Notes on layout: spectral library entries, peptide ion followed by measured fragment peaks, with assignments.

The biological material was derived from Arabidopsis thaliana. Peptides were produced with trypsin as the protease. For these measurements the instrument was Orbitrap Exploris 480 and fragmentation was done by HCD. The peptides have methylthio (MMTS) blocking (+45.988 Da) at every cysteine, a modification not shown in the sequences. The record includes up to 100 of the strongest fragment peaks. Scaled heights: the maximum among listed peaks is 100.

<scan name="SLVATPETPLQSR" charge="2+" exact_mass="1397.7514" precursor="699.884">
<peak_mz>120.081 129.103 130.087 136.076 143.082 143.118 145.098 147.113 169.097 171.113 173.093 173.129 175.120 183.150 185.165 195.113 199.108 201.124 211.145 214.119 219.150 224.104 227.103 227.296 242.114 254.151 255.171 257.151 258.147 262.152 272.161 282.181 284.161 292.130 300.193 300.678 323.172 327.205 328.151 339.204 340.187 341.182 343.234 345.213 353.219 355.199 356.218 371.229 373.208 426.272 427.257 436.256 438.236 444.283 447.252 454.267 455.242 464.250 472.276 486.292 494.777 505.766 514.775 541.286 583.323 590.821 591.330 600.348 610.357 646.328 657.368 690.877 747.380 794.439 830.440 883.463 891.492 892.503 909.482 910.468 927.492 984.515 988.549 989.550 1010.524 1028.539 1052.478 1055.555 1081.567 1099.577 1153.526 1180.632 1198.646</peak_mz>
<rel>5 2 1 2 1 1 1 2 1 5 4 21 3 1 1 1 2 34 2 3 2 1 3 8 2 4 3 2 1 2 5 2 1 1 19 1 1 1 3 1 1 2 2 2 2 3 1 6 1 2 2 1 1 2 1 4 3 12 3 5 1 4 3 6 1 2 1 13 2 2 1 2 4 2 7 3 2 3 2 3 100 3 2 3 1 19 2 1 6 27 3 1 5</rel>
<ann>"" "" "" "" "" "internal VA-CO" "internal AT-CO" "" "" "internal VA" "internal AT" "a2" "y1" "internal PL-CO" "" "" "internal TP" "b2" "internal PL" "" "" "" "internal PE" "" "" "internal VAT-H2O" "" "" "" "y2" "internal VAT" "b3-H2O" "" "" "b3" "" "" "" "internal TPE" "internal PLQ" "" "" "a4" "" "b4-H2O" "" "" "b4" "" "" "" "" "" "a5" "" "b5-H2O" "y8-H2O++" "y8++" "b5" "" "" "y9-H2O++" "y9++" "y10-H2O++" "y5-NH3" "y11-H2O++" "" "y5" "" "" "" "precursor-H2O++" "" "" "y7" "" "" "" "y8-H2O" "y8-NH3" "y8" "" "" "" "y9-H2O" "y9" "" "" "y10-H2O" "y10" "" "y11-H2O" "y11"</ann>
</scan>
Estimated confidence: confident, 99%

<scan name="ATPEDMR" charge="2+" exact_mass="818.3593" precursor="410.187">
<peak_mz>120.410 125.434 127.087 129.103 143.082 145.062 145.098 147.113 159.956 171.114 173.057 173.092 175.120 199.109 204.598 227.104 227.300 261.158 306.160 324.145 342.131 363.190 388.191 421.188 478.216 550.230 591.298 647.284 705.342 738.233 828.457</peak_mz>
<rel>5 6 13 21 7 8 36 8 5 6 11 29 8 12 5 7 38 7 98 95 12 7 6 27 26 54 10 100 16 6 7</rel>
<ann>"" "" "" "" "" "" "a2" "" "" "internal TP-CO" "" "b2" "y1" "internal TP" "" "internal PE" "" "" "y2" "y5++" "internal PED" "" "" "y3" "" "y4" "" "y5" "" "" ""</ann>
</scan>
Estimated confidence: confident, 99%

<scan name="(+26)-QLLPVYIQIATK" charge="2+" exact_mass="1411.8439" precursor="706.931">
<peak_mz>120.081 127.087 129.103 131.627 133.061 136.076 143.119 151.574 155.082 164.690 169.134 171.113 197.129 223.145 227.296 231.953 238.959 240.171 242.150 248.162 251.140 268.166 284.633 319.199 353.256 360.192 366.982 381.252 396.062 405.214 432.284 448.114 473.276 485.059 516.809 549.007 560.343 588.023 601.335 672.065 673.428 714.422 785.458 792.936 836.489 935.560 1032.610 1145.703</peak_mz>
<rel>7 25 10 5 8 11 5 6 5 5 17 6 11 16 53 5 4 72 7 5 7 100 5 8 11 14 5 10 5 8 7 5 9 5 12 5 12 5 15 5 8 16 12 6 23 10 64 12</rel>
<ann>"" "a1" "y1-H2O" "" "" "immonium Y" "" "" "b1" "" "internal PV-CO" "" "internal PV" "" "" "" "" "a2" "internal IQ" "y2" "b2-NH3" "b2" "" "y3" "a3" "internal PVY" "" "b3" "" "internal YIQ" "y4" "" "internal LPVY" "" "y9++" "" "y5" "" "internal PVYIQ" "" "y6" "internal PVYIQI" "" "" "y7" "y8" "y9" "y10"</ann>
</scan>
Estimated confidence: probable, 85%

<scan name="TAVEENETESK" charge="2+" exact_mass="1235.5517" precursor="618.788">
<peak_mz>127.087 129.066 129.103 130.086 143.118 145.098 147.113 155.082 171.113 173.093 183.114 201.124 213.087 216.135 226.083 227.140 227.289 227.305 229.119 231.098 234.145 241.082 244.094 254.151 259.094 272.161 300.157 302.134 318.131 327.131 338.100 342.132 345.143 345.178 355.126 358.162 363.188 373.136 383.194 401.204 438.162 439.146 446.226 456.173 456.684 464.236 474.186 484.169 502.180 532.742 567.204 568.189 573.253 575.272 585.216 593.279 601.247 603.227 689.312 690.301 707.322 714.262 732.267 818.354 836.365 847.334 929.388 930.380 947.398 965.408 1028.454 1029.450 1046.466 1064.477 1135.514</peak_mz>
<rel>1 1 5 3 9 92 4 2 6 100 1 16 2 2 2 8 3 2 18 2 16 2 5 3 3 14 1 1 1 2 1 1 2 7 4 2 7 3 1 3 2 1 2 4 1 19 2 2 3 2 4 2 1 3 5 9 2 2 1 2 26 3 2 9 48 2 3 2 20 83 2 2 3 55 6</rel>
<ann>"" "" "y1-H2O" "y1-NH3" "internal AV-CO" "a2" "y1" "b2-H2O" "internal AV" "b2" "" "internal VE-CO" "internal ET-H2O" "y2-H2O" "internal EN-H2O" "" "" "" "internal VE" "internal ET" "y2" "internal EE-H2O" "internal EN" "b3-H2O" "internal EE" "b3" "internal AVE" "" "internal TES" "internal NET-H2O" "" "" "internal NET" "y3-H2O" "internal EEN-H2O" "internal VEE" "y3" "internal EEN" "b4-H2O" "b4" "" "" "y4-H2O" "" "" "y4" "internal ENET" "" "internal EENE" "y9++" "" "" "" "y5-H2O" "" "y5" "" "" "y6-H2O" "y6-NH3" "y6" "" "" "y7-H2O" "y7" "" "" "" "y8-H2O" "y8" "" "" "y9-H2O" "y9" "y10"</ann>
</scan>
Estimated confidence: probable, 90%